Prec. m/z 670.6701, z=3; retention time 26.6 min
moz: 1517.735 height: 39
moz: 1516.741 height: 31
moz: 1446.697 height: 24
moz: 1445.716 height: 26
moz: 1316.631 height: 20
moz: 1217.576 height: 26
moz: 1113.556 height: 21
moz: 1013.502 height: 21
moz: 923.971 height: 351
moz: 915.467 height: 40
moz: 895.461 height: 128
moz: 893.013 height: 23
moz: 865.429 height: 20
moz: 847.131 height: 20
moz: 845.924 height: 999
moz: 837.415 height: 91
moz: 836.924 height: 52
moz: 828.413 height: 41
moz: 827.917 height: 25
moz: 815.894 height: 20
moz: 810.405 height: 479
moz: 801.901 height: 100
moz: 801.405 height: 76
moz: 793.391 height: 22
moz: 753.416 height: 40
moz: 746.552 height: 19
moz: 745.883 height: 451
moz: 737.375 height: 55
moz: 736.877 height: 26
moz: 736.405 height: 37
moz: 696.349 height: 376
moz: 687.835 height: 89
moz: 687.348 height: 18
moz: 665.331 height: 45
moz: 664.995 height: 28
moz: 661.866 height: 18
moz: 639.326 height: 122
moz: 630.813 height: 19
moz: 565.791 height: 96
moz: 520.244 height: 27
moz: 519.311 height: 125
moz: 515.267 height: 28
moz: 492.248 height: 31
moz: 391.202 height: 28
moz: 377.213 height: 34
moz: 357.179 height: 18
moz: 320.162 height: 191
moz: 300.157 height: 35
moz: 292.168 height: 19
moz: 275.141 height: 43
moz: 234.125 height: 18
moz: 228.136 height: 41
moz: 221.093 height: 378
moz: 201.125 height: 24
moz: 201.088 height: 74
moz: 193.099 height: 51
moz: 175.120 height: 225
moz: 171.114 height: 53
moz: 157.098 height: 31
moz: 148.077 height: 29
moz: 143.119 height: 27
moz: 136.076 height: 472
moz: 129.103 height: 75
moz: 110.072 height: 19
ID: YGVAEVNFTFEGHRIDR [0.99]
Modifications: none; Explained intensity: 89%; Stretches of unproven order: F10-E11, G12-D16
Fragment matches: 110.072 [imm H], 129.103 [int(GV-CO)], 136.076 [imm Y], 143.119 [int(VA-CO)], 157.098 [int(GV)], 171.114 [int(VA)], 175.120 [y1+], 193.099 [a2+], 201.088 [int(AE)], 221.093 [b2+], 228.136 [int(GVA)], 292.168 [a3+], 300.157 [int(VAE)], 320.162 [b3+], 357.179 [int(GVAE)], 377.213 [y6++], 391.202 [b4+], 492.248 [a5+], 515.267 [y8++], 520.244 [b5+], 565.791 [y9++], 630.813 [y10-NH3++], 639.326 [y10++], 664.995 [precursor-NH3+++], 665.331 [precursor-NH3+++ 13C], 687.348 [y11-H2O++], 687.835 [y11-NH3++], 696.349 [y11++], 736.877 [y12-H2O++], 737.375 [y12-NH3++], 745.883 [y12++], 753.416 [y6+], 801.405 [y13-H2O++], 801.901 [y13-H2O++ 13C], 810.405 [y13++], 836.924 [y14-H2O++], 837.415 [y14-NH3++], 845.924 [y14++], 865.429 [y7-NH3+], 895.461 [y15++], 923.971 [y16++], 1113.556 [y9-NH3+]

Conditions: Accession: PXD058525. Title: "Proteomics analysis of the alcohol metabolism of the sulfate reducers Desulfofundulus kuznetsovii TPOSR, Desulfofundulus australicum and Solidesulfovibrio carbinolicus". The sample: material: cells; genotype: wild type; treatment: electron donor: ethanol; dose: 20 mM; medium: sulfate basal medium with cobalt and vitamin B12; time: mid-exponential phase. Proteolytic enzyme: trypsin. The peptide ions were fragmented by HCD; the mass spectrometer was Orbitrap Exploris 480.